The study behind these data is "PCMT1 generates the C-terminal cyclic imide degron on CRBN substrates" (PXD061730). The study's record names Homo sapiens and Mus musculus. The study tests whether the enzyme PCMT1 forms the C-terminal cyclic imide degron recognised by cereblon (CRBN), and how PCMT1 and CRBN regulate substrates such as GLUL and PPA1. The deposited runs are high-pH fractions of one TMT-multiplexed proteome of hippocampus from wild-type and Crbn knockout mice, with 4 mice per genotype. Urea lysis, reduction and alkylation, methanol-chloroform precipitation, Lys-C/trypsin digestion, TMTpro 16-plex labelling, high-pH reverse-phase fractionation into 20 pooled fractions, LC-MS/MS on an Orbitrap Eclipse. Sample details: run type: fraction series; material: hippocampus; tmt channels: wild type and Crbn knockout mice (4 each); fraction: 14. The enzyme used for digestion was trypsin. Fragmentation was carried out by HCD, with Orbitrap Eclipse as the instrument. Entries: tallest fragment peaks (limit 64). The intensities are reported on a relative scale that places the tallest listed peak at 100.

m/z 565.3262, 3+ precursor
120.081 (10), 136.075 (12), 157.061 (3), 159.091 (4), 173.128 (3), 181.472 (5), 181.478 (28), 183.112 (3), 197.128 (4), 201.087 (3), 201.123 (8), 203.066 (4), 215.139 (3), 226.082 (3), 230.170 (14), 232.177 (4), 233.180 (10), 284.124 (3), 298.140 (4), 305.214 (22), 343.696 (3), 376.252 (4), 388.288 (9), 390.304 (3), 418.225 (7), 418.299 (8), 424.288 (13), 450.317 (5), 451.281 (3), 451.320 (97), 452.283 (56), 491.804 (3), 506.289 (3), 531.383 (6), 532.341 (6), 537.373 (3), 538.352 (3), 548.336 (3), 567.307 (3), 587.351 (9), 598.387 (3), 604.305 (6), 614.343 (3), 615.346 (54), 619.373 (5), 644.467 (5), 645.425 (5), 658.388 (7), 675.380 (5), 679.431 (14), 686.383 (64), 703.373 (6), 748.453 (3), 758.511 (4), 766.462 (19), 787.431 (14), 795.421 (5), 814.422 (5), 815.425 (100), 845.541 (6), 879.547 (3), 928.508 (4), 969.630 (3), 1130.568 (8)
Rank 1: (+304.21)-FYAELSDLK(+304.21), very strong
Molecular formula: C67[13C]14H126N12[15N]4O22; Error: -0.9 ppm; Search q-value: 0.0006; Measured neutral mass: 1692.957 Da
Ions assigned:
451.32 y1
679.43 y3
766.46 y4
879.55 y5
452.28 b1
615.35 b2
686.38 b3
815.43 b4
928.51 b5
1130.57 b7
748.45 y4-H2O
424.29 a1
587.35 a2
658.39 a3
787.43 a4
173.13 int. LS-CO
183.11 int. LS-H2O
201.09 int. AE
201.12 int. LS
203.07 int. SD
120.08 imm(F)
136.08 imm(Y)
305.21 tag ion